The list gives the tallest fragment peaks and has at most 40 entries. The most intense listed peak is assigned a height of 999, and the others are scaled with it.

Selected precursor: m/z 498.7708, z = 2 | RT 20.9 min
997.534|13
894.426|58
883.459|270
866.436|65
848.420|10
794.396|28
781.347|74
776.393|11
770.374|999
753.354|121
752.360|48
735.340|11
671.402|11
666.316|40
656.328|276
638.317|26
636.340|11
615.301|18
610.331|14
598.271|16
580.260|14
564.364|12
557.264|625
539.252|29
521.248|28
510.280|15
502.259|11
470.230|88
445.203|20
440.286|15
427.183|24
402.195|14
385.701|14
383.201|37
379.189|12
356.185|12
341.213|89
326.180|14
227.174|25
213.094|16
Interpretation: ILNVSSGIGH - 0.99
Molecular formula: C43H73N13O14
Calculated monoisotopic mass: 995.5400 Da
Error: -13.0 ppm
Share of listed intensity explained: 85%
Bonds covered: 8 of 9
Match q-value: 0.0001
Species: Periconia digitata
Neutral mass: 995.527 Da
Specificity: one end was not made by the enzyme
Order taken from the database: G9-H10
Peak labels:
- 213.094: y2
- 227.174: b2
- 326.180: y3
- 341.213: b3
- 383.201: y4
- 440.286: b4
- 470.230: y5
- 539.252: y6-H2O
- 557.264: y6
- 638.317: y7-H2O
- 656.328: y7
- 752.360: y8-H2O
- 753.354: y8-NH3
- 770.374: y8
- 866.436: y9-NH3
- 883.459: y9

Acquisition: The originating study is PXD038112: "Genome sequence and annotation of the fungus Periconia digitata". The sample is from Periconia digitata. Experimental condition: strain: Y3 (CNCM I-4278); material: mycelium. Protease: trypsin. Mass spectrometer: timsTOF Pro.